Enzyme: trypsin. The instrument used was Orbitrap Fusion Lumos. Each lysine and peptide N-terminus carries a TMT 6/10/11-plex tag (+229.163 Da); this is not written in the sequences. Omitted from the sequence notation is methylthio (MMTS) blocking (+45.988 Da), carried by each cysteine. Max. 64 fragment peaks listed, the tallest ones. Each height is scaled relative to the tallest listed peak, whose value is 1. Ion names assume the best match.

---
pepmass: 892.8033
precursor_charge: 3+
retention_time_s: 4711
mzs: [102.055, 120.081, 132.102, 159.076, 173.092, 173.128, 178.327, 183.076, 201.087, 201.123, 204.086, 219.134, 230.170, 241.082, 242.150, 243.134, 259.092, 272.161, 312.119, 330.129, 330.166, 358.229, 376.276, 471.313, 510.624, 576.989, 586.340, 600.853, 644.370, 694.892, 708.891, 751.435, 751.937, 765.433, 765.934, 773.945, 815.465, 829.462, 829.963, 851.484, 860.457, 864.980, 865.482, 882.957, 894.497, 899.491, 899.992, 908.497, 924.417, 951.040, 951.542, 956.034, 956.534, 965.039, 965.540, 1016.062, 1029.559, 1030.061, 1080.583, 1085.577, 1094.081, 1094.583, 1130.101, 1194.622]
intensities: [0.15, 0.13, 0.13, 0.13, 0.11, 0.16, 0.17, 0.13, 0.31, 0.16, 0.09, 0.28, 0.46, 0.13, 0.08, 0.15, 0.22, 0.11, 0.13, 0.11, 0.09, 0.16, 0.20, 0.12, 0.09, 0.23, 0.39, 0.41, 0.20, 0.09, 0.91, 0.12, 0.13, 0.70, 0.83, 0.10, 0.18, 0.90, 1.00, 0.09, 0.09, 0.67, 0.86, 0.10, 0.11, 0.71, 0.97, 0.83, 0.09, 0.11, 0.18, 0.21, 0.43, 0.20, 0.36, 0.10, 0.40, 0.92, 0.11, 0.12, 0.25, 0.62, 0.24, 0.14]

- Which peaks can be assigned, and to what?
  132.102,y1
219.134,y2
358.229,b1
471.313,b2
586.340,b3
600.853,b6(2+)
644.370,b7(2+)
708.891,b8(2+)
765.433,b9(2+)
829.462,b10(2+)
864.980,b11(2+)
908.497,b12(2+)
965.039,b13(2+)
1029.559,b14(2+)
1094.081,b15(2+)
201.123,y2-18
272.161,y3-18
899.491,b12-18(2+)
956.034,b13-18(2+)
1085.577,b15-17(2+)
159.076,int(AS)
173.092,int(EA-28)
183.076,int(EA-18)
201.087,int(EA)
241.082,int(EE-18)
242.150,int(LQ)
243.134,int(EL)
259.092,int(EE)
312.119,int(EEA-18)
330.129,int(EEA)
330.166,int(SEL)
102.055,immonium E
230.170,tag ion
765.934,b9(2+)+i
829.963,b10(2+)+i
865.482,b11(2+)+i
899.992,b12-18(2+)+i
956.534,b13-18(2+)+i
965.540,b13(2+)+i
1030.061,b14(2+)+i
1094.583,b15(2+)+i

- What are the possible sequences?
  QIDQEKSELQASLEEAEASL
Match confidence: firm

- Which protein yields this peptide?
  Myosin-4 (Myh4, Q5SX39), residues 1536 to 1555.

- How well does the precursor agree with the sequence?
  Calculation gives m/z 892.8042, hence an error of -1.0 ppm.

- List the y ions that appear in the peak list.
  y1 and y2.

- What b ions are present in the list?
  b1, b2, b3, b6, b7, b8, b9, b10, b11, b12, b13, b14 and b15.